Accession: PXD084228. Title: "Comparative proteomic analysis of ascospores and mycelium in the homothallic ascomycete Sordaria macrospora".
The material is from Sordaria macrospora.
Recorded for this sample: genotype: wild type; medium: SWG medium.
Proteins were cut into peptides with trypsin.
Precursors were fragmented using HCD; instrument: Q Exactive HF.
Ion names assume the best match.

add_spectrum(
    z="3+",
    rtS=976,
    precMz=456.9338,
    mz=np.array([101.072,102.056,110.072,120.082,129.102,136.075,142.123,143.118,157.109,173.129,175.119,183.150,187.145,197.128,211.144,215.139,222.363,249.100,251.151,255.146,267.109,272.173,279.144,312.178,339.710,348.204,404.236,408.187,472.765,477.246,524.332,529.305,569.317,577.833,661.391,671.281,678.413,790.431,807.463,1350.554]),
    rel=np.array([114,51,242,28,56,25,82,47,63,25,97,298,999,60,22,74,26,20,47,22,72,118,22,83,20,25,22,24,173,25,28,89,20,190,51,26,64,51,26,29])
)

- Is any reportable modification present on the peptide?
  None to report.

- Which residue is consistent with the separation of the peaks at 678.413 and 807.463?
  Difference 129.050, in line with glutamate (E) (residue mass 129.043).

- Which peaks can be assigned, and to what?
  187.145 -> a2; 183.150 -> internal-IP-28; 110.072 -> Imm-H; 577.833 -> y9(2+); 472.765 -> y7(2+); 272.173 -> y2; 175.119 -> y1; 529.305 -> y8(2+); 215.139 -> b2; 267.109 -> internal-HE; 678.413 -> y5; 157.109 -> y1-18; 197.128 -> b2-18; 102.056 -> Imm-E; 661.391 -> y5-17; 790.431 -> y6-17; 251.151 -> internal-IH; 524.332 -> y4-17; 807.463 -> y6; 348.204 -> internal-PIH; 477.246 -> internal-PIHE; 211.144 -> internal-IP; 404.236 -> y6(2+); 255.146 -> y2-17; 249.100 -> internal-HE-18; 339.710 -> y5(2+); 569.317 -> y9-17(2+)

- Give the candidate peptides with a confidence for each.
  TIPIHEHLRPR
ID confidence: 99%
Also possible: none close

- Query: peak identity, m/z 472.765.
  m/z 472.765 is due to y7(2+), that is, the last 7 residues (HEHLRPR), charge 2+.